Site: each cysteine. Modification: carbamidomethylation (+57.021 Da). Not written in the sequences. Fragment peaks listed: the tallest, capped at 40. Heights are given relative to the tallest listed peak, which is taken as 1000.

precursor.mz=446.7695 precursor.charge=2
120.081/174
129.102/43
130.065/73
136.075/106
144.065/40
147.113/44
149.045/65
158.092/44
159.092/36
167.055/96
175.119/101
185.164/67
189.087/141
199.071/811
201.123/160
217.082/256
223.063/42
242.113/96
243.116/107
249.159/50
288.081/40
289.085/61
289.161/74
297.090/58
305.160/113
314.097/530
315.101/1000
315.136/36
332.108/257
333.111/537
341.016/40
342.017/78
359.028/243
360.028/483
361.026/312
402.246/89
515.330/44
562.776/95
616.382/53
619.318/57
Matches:
1) IYWLGLK, probability 90%
Chemical formula: C46H69N9O9; Bond coverage: 2 of 6; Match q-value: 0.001; Neutral mass: 891.524 Da; Stretches of unproven order: I1-Y2, W3-L6
Identified fragments: [(147.113, "y1"), (616.382, "y5"), (129.102, "y1-H2O"), (249.159, "a2"), (136.075, "imm. Y"), (159.092, "imm. W")]

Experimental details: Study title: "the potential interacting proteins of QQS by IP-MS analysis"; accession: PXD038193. The sample was sourced from Arabidopsis thaliana. Conditions of this sample: material: anthers; time: flower stage 12-15; genotype: wild type; extract: anti-FLAG immunoprecipitation. Peptides were produced with trypsin as the protease. Recorded with HCD fragmentation (instrument: LTQ).